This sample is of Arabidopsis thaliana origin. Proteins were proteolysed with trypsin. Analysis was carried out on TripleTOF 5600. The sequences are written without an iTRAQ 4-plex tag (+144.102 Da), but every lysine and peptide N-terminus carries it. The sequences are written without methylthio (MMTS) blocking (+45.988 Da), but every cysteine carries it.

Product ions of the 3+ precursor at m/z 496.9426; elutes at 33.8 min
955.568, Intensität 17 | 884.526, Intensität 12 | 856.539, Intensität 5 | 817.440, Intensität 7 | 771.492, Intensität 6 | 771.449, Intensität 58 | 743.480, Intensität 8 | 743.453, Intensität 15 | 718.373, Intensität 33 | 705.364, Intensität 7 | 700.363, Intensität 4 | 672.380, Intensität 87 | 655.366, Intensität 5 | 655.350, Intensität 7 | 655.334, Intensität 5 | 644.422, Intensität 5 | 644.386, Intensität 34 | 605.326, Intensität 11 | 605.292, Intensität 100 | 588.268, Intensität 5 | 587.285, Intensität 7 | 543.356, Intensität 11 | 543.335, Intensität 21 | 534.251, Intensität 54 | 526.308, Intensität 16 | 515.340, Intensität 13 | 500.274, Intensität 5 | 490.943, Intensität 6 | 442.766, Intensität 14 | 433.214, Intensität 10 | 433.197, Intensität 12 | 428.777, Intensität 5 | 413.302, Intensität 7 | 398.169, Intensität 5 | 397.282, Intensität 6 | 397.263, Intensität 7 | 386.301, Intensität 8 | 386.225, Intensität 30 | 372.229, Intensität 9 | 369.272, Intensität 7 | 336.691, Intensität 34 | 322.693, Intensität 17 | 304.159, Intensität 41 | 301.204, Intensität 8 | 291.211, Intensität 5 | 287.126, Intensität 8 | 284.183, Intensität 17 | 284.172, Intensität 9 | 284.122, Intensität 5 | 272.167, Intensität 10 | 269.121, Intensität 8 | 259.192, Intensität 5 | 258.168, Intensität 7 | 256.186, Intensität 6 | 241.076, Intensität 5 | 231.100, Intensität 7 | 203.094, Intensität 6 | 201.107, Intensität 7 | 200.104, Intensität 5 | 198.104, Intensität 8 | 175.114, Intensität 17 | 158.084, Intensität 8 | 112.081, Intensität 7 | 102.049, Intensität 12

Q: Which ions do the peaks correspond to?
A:
- 605.292: y5
- 672.380: b4
- 771.449: b5
- 534.251: y4
- 304.159: y2
- 336.691: b4²⁺
- 644.386: a4
- 718.373: y6
- 386.225: b5²⁺
- 543.335: b3
- 955.568: b7
- 526.308: b3-NH3
- 743.453: a5
- 442.766: b6²⁺
- 515.340: a3
- 433.197: y3
- 884.526: b6
- 272.167: b3²⁺
- 301.204: b1
- 386.301: a2
- 587.285: y5-H2O
- 397.263: b2-NH3
- 817.440: y7
- 655.350: b4-NH3
- 490.943: parent-H2O³⁺
- 588.268: y5-NH3
- 700.363: y6-H2O

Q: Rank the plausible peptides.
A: {"RLEEVLATEER": "very high, 99%"}

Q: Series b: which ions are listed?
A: b1, b3, b4, b5, b6 and b7.

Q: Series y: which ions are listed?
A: y2, y3, y4, y5, y6 and y7.

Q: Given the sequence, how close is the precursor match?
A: Theoretical m/z 496.9428; mass error -0.4 ppm.

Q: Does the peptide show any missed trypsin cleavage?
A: Missed cleavages: 1; C-terminal to R1.